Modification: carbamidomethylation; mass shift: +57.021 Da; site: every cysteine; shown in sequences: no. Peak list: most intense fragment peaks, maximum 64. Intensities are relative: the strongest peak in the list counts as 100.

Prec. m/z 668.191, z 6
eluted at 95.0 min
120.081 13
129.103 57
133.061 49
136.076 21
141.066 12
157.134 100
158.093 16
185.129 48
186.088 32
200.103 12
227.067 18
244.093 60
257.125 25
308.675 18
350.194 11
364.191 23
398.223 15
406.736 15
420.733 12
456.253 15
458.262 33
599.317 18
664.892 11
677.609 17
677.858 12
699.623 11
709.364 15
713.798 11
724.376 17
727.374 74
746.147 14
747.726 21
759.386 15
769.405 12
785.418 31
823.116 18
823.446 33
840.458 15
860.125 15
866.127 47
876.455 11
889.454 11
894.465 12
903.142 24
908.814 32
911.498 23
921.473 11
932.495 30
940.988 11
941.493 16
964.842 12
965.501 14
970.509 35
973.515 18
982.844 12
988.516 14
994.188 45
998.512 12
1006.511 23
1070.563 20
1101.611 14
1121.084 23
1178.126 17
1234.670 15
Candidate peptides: {"DQVKQQIAIANAQELLTKMSEKCFKKCINKPGTAL": "99%"}
PTMs: only the fixed ones | Calculated mass: 4003.1057 Da | Share of listed intensity explained: 62% | Cleavages seen: 20 of 34 | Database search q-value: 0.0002 | Protein match: Mitochondrial import inner membrane translocase subunit (LOC113493127, A0A7E5VEL7) | Position in protein: 19-53 | Observed mass: 4003.102 Da | Residues whose order the peaks leave open: D1-Q2, V3-Q5, S20-K22, C23-K25, C27-K30, P31-L35
Matched peaks:
120.081 13 "imm(F)"
129.103 57 "unassigned"
133.061 49 "unassigned"
136.076 21 "unassigned"
141.066 12 "unassigned"
157.134 100 "unassigned"
158.093 16 "internal-AN-CO"
185.129 48 "y2-H2O"
186.088 32 "internal-AN"
200.103 12 "internal-AQ"
227.067 18 "b2-NH3"
244.093 60 "b2"
257.125 25 "internal-QQ"
308.675 18 "unassigned"
350.194 11 "unassigned"
364.191 23 "b6++"
398.223 15 "unassigned"
406.736 15 "unassigned"
420.733 12 "b7++"
456.253 15 "b8++"
458.262 33 "y5"
599.317 18 "b5"
664.892 11 "unassigned"
677.609 17 "unassigned"
677.858 12 "unassigned"
699.623 11 "unassigned"
709.364 15 "b6-H2O"
713.798 11 "unassigned"
724.376 17 "unassigned"
727.374 74 "b6"
746.147 14 "unassigned"
747.726 21 "y19+++"
759.386 15 "unassigned"
769.405 12 "b14++"
785.418 31 "y20+++"
823.116 18 "y21+++"
823.446 33 "b22+++"
840.458 15 "b7"
860.125 15 "unassigned"
866.127 47 "y22+++"
876.455 11 "unassigned"
889.454 11 "unassigned"
894.465 12 "b8-NH3"
903.142 24 "unassigned"
908.814 32 "y23+++"
911.498 23 "b8"
921.473 11 "unassigned"
932.495 30 "y24+++"
940.988 11 "y16++"
941.493 16 "y16++ isotope"
964.842 12 "unassigned"
965.501 14 "unassigned"
970.509 35 "y25+++"
973.515 18 "y9"
982.844 12 "unassigned"
988.516 14 "unassigned"
994.188 45 "y26+++"
998.512 12 "unassigned"
1006.511 23 "y17++"
1070.563 20 "y18++"
1101.611 14 "y10"
1121.084 23 "y19++"
1178.126 17 "unassigned"
1234.670 15 "b22++"

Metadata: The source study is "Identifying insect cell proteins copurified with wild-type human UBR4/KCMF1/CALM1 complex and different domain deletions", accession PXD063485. The sample originates from Trichoplusia ni. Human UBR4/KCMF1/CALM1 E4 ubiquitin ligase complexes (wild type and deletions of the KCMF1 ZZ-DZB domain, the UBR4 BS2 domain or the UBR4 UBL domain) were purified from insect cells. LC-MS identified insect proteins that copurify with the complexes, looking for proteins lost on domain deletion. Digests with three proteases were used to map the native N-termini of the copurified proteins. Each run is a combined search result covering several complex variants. Sample details: strain: High Five cells; material: purified recombinant human UBR4/KCMF1/CALM1 complex with copurified insect proteins; extract: HisTrap affinity and size-exclusion purification. Proteins were proteolysed with Asp-N. Spectra from Orbitrap Exploris 480, fragmentation method HCD.